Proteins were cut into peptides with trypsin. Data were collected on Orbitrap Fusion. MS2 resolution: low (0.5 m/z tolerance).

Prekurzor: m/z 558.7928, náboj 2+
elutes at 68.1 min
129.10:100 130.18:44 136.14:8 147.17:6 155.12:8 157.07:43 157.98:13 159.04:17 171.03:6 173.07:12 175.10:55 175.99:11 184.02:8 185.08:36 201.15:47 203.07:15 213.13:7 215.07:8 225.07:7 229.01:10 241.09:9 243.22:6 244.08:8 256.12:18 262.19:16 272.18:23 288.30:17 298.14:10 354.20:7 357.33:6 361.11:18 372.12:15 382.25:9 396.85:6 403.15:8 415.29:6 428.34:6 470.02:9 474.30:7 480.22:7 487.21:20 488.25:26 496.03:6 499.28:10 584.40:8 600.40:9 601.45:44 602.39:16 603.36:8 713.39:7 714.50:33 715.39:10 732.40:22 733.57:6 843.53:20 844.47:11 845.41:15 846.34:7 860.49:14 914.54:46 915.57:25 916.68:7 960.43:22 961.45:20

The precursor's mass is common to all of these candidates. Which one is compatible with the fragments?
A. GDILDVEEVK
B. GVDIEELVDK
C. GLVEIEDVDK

GVDIEELVDK, candidate B.

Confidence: 0.99
Peak identities:
m/z 129.10: a2
m/z 157.07: b2
m/z 272.18: b3
m/z 732.40: y6
m/z 960.43: y8
m/z 361.11: y3
m/z 262.19: y2
m/z 845.41: y7
m/z 846.34: y7 13C
m/z 474.30: y4
m/z 357.33: a4
m/z 733.57: y6 13C
m/z 147.17: y1